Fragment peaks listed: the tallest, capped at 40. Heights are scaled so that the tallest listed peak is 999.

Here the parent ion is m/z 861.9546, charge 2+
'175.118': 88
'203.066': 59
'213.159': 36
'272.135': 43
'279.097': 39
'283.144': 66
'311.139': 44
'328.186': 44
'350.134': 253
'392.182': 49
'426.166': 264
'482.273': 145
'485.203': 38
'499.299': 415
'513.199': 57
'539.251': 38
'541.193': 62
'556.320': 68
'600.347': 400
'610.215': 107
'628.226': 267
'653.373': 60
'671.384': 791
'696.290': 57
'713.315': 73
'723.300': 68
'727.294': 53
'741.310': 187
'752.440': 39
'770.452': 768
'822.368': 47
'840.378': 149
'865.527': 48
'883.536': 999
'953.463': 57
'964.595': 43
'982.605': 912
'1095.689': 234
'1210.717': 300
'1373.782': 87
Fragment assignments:
| m/z | ion |
|---|---|
| 175.118 | y(1) +R |
| 499.299 | y(4) +PLN |
| 600.347 | y(5) +T |
| 671.384 | y(6) +A |
| 770.452 | y(7) +V |
| 883.536 | y(8) +L |
| 982.605 | y(9) +V |
| 1095.689 | y(10) +I |
| 1210.717 | y(11) +D |
| 1373.782 | y(12) +Y |
| 203.066 | b(2) +SD |
| 350.134 | b(3) +F |
| 513.199 | b(4) +Y |
| 628.226 | b(5) +D |
| 741.310 | b(6) +I |
| 840.378 | b(7) +V |
| 953.463 | b(8) +L |
| 272.135 | y(2)-NH3 |
| 482.273 | y(4)-NH3 |
| 653.373 | y(6)-H2O |
| 752.440 | y(7)-H2O |
| 865.527 | y(8)-H2O |
| 964.595 | y(9)-H2O |
| 610.215 | b(5)-H2O |
| 723.300 | b(6)-H2O |
| 822.368 | b(7)-H2O |
| 485.203 | a(4) |
| 713.315 | a(6) |
| 213.159 | int IV |
| 279.097 | int YD |
| 283.144 | int FY-CO |
| 311.139 | int FY |
| 328.186 | int DIV |
| 392.182 | int YDI |
| 426.166 | int DFY |
| 539.251 | int FYDI |
| 541.193 | int DFYD |
Candidate sequences:
1. SDFYDIVLVATPLNR (0.99)
Formula: C79H123N19O24
Calculated monoisotopic mass: 1721.8988 Da
Cleavages seen: 11 of 14
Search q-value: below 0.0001
Protein: Prenylcysteine oxidase 1 (PCYOX1, Q9UHG3)
Organism: Homo sapiens
Precursor neutral mass: 1721.895 Da

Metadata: Sample source (organism): Homo sapiens. Conditions of this sample: material: retinal pigment epithelium, organelle-enriched fraction; clinical group: early AMD (Minnesota Grading System stage 2). Digest: trypsin. The instrument was Orbitrap Fusion Lumos.